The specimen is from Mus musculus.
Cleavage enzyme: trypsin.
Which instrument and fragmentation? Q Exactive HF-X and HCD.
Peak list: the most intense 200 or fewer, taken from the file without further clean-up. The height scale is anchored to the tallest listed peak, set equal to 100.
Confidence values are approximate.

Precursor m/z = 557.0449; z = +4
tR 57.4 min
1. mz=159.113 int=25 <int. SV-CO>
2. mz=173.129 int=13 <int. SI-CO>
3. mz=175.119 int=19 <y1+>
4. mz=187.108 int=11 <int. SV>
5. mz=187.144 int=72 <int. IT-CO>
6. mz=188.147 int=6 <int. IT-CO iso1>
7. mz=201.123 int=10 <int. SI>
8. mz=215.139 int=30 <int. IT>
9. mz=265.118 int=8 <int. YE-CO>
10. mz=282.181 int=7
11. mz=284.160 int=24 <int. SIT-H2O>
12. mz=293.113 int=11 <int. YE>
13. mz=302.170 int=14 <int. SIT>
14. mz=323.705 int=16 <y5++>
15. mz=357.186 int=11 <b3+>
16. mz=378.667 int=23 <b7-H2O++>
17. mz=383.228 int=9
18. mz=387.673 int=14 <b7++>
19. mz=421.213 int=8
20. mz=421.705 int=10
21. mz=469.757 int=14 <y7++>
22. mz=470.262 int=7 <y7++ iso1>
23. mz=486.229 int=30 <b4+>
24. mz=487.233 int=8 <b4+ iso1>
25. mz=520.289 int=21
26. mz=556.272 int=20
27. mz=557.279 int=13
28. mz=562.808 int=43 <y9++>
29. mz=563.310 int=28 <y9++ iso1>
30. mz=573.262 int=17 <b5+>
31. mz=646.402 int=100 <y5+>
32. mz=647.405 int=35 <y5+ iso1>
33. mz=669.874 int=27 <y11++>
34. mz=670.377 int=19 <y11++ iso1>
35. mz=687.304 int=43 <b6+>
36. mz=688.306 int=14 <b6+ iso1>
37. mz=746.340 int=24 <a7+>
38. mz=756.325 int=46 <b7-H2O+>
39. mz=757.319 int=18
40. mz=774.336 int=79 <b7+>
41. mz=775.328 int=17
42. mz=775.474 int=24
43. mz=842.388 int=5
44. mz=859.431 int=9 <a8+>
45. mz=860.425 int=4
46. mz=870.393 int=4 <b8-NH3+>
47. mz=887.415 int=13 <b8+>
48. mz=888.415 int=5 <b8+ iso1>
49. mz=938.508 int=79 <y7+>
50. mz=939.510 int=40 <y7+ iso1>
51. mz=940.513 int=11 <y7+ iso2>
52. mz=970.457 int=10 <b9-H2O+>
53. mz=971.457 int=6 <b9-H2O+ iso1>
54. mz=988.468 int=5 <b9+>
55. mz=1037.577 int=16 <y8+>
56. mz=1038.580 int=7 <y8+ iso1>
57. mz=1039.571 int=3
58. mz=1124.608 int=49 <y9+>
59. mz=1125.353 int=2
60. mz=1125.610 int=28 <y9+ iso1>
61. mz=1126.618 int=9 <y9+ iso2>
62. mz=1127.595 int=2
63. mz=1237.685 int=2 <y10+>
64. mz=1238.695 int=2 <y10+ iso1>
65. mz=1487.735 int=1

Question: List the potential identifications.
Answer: REAESNSITLSVYEPFKVR (99%)

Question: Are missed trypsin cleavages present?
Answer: Yes: after R1 and K17 (2 in all).

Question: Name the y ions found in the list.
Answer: y1, y5, y7, y8, y9, y10 and y11.

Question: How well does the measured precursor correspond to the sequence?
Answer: Expected m/z 557.0445; deviation +0.8 ppm.